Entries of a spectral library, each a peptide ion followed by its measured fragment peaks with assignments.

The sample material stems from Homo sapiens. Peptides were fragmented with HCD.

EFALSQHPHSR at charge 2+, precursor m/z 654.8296
[110.072, 18] <immonium H>
[120.082, 31] <immonium F>
[129.104, 14]
[136.077, 27]
[141.067, 26]
[147.114, 16]
[157.098, 15]
[159.078, 19]
[173.130, 20] <internal LS-CO>
[175.120, 13] <y1+>
[185.094, 22]
[187.073, 37]
[201.125, 14] <internal LS>
[228.136, 12]
[235.122, 17] <internal HP>
[249.125, 38] <a2+>
[251.104, 13]
[254.116, 17]
[262.153, 20] <y2+>
[277.120, 28] <b2+>
[330.147, 15] <b3-H2O+>
[348.158, 29] <b3+>
[413.205, 20]
[423.227, 16]
[496.267, 100] <y4+>
[516.775, 19] <y9++>
[560.287, 33]
[633.327, 43] <y5+>
[645.828, 22] <parent-H2O++>
[671.322, 12]
[688.344, 24]
[761.390, 22] <y6+>
[801.430, 33]
[848.417, 66] <y7+>
[914.517, 21]
[935.522, 17]
[961.503, 22] <y8+>
[1032.542, 24] <y9+>
[1043.560, 17]
[1114.600, 20]
Assignment confidence: 0.99

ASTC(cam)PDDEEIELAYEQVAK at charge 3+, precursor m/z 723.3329
[101.071, 25] <immonium Q>
[102.056, 43] <immonium E>
[104.053, 10]
[120.081, 64]
[129.102, 25] <y1-H2O+>
[130.086, 30] <y1-NH3+>
[136.076, 80] <immonium Y>
[147.113, 36] <y1+>
[157.134, 17]
[175.120, 12]
[183.113, 10]
[185.165, 10]
[199.180, 10]
[213.087, 19] <internal PD>
[215.139, 27] <internal EI-CO>
[218.151, 10] <y2+>
[223.108, 11]
[227.103, 21]
[243.134, 21] <internal EI>
[276.135, 25]
[293.112, 12] <internal YE>
[311.173, 10]
[421.170, 22] <internal YEQ>
[445.276, 12] <y4+>
[574.319, 29] <y5+>
[586.201, 27] <internal PDDEE>
[737.386, 100] <y6+>
[808.421, 84] <y7+>
[838.926, 21]
[839.439, 19]
[851.429, 10]
[862.375, 11]
[866.980, 24]
[891.425, 10]
[921.508, 39] <y8+>
[922.498, 23]
[987.339, 10] <b9-H2O+>
[1005.348, 35] <b9+>
[1050.543, 32] <y9+>
[1247.462, 21] <b11+>
Assignment confidence: 0.99